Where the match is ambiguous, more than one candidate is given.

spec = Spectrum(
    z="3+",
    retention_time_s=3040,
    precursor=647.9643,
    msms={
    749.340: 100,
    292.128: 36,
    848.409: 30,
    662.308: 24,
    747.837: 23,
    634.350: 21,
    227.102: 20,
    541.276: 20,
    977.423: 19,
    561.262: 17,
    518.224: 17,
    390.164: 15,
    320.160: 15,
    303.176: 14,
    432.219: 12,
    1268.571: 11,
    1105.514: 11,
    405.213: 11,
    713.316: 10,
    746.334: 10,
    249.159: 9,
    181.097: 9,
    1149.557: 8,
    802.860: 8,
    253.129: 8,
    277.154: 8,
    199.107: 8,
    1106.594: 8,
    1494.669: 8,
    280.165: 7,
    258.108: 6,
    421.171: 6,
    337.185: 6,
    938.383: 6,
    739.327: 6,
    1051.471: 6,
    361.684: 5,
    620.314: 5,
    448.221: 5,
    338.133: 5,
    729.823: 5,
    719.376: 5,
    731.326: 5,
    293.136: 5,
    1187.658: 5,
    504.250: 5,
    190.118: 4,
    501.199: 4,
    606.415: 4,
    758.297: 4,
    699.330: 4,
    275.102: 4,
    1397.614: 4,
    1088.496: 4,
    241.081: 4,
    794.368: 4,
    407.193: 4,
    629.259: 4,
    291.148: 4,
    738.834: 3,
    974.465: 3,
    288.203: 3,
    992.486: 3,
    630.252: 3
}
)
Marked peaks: internal PE-CO = 199.107, internal PE = 227.102, internal QE = 258.108, internal YQ = 292.128, y2 = 303.176, b2 = 320.160, internal PEY = 390.164, internal EYQ = 421.171, y3 = 432.219, b3 = 448.221, internal YQPE = 518.224, y4 = 561.262, y5 = 662.308, y6-H2O = 731.326, y12-H2O^2+ = 738.834, y12-NH3^2+ = 739.327, internal PEYQEV = 746.334, y12^2+ = 747.837, y6 = 749.340, y13-H2O^2+ = 802.860, y7 = 848.409, y9 = 1105.514, y10 = 1268.571, y11 = 1397.614, y12 = 1494.669
Best candidate: [Carbamyl]-LYQPEYQEVSTEEQR (firm, 99%)
Modified residues: carbamylation on the N-terminus
Chemical formula: C83H124N22O32
Error: -2.1 ppm
Intensity explained: 62%
Cleavages seen: 11 of 14
Protein: Hypoxia up-regulated protein 1 (HYOU1, Q9Y4L1)

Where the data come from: The sample is from Homo sapiens. Sample conditions: strain: BT-474; material: cultured breast cancer cells; extract: full proteome, hydrophilic strong anion exchange fractionation; fraction: 21. Proteins were subjected to digestion with trypsin. MS/MS fragmentation: HCD.